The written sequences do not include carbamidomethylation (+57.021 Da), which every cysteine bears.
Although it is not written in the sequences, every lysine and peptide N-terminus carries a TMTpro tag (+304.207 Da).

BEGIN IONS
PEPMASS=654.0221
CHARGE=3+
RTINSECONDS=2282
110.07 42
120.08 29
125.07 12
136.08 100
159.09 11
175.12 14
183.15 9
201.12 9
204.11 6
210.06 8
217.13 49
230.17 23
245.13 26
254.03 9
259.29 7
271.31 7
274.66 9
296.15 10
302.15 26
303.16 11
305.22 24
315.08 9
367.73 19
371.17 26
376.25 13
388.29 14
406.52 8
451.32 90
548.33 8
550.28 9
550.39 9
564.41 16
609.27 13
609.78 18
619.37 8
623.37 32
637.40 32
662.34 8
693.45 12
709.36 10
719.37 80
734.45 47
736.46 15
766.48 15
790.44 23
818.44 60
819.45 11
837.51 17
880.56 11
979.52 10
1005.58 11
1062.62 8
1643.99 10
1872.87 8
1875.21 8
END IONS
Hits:
  ADGGGGVYSGTPWK [99%]
Modifications: only the fixed ones
Molecular formula: C76[13C]14H136N18[15N]4O26
Calculated monoisotopic mass: 1959.0347 Da
Precursor error: +5.0 ppm
Bond coverage: 7 of 13
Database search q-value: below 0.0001
Taxon: Mus musculus
Neutral mass: 1959.044 Da
Order taken from the database: D2-G5, Y8-T11
Ion assignments: 136.08 is imm Y, 451.32 is y_1, 719.37 is b_6, 818.44 is b_7, 734.45 is y_3, 637.40 is y_2, 305.22 is cleaved tag, 790.44 is a_7, 367.73 is y_3++, 376.25 is b_1, 159.09 is imm W, 662.34 is b_5

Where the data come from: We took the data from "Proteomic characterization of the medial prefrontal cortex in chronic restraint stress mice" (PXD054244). This sample is of Mus musculus origin. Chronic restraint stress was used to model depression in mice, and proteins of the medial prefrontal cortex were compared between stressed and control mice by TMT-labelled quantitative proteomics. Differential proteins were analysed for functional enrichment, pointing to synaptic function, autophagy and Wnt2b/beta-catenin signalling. Experimental condition: material: medial prefrontal cortex. enzyme=trypsin. Instrument for these spectra: Orbitrap Fusion Lumos.